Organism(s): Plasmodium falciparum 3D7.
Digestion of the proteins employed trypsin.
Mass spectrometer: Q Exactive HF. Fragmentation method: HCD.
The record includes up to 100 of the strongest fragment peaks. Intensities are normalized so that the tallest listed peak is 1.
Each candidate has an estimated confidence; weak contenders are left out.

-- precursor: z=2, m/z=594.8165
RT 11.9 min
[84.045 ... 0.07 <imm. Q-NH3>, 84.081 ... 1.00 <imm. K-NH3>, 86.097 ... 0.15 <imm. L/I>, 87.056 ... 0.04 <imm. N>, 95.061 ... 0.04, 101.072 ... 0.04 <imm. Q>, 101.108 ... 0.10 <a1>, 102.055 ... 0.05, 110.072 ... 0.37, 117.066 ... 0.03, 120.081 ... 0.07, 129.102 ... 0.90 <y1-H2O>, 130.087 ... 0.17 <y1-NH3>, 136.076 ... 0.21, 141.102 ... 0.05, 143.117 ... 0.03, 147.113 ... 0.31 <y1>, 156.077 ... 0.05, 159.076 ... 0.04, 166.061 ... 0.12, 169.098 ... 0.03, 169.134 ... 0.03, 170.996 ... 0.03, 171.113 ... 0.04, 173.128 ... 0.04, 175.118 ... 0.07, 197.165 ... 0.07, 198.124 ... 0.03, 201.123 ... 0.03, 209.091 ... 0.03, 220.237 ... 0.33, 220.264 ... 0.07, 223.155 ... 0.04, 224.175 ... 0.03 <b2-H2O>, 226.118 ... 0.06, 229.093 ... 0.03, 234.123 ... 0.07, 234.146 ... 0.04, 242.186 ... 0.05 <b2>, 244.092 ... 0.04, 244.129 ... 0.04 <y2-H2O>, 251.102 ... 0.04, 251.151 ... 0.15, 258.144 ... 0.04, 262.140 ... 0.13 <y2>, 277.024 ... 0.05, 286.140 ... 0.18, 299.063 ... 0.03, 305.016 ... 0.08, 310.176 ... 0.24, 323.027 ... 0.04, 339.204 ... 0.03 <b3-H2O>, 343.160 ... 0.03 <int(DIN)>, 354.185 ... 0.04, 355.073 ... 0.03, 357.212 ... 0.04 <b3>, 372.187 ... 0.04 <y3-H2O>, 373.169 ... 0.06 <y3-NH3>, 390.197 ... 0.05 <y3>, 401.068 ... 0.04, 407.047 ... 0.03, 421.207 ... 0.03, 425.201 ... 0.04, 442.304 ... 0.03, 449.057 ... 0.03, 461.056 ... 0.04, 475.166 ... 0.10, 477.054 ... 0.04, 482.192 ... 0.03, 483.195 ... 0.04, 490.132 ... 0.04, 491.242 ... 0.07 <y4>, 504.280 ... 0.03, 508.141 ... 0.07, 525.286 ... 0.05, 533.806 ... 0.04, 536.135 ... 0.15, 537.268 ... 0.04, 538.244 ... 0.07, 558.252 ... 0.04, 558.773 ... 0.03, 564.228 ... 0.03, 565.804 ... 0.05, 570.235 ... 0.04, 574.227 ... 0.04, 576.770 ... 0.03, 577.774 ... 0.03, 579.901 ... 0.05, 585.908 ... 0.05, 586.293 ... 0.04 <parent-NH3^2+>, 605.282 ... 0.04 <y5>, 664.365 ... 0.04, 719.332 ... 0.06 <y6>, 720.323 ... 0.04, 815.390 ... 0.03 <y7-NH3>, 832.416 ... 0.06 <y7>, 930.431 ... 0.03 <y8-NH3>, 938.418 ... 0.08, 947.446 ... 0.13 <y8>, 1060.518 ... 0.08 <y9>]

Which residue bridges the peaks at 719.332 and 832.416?
Here the gap is 113.084, a match for leucine or isoleucine (L/I) with its residue mass of 113.084.

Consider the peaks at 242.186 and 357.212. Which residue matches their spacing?
The step is 115.026; aspartate (D) has residue mass 115.027 and matches it.

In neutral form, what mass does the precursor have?
First m/z − 1.00728, then × 2: 1187.618 Da.

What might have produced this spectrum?
* KLDINNTQDK: high

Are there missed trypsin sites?
Missed cleavage count: 1; located after K1.

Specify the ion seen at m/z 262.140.
m/z 262.140 is y2: the last 2 residues (DK), charge 1+.

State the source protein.
Elongation factor 1-gamma, putative (PF3D7_1338300, A0A5K1K967), residues 377 to 386.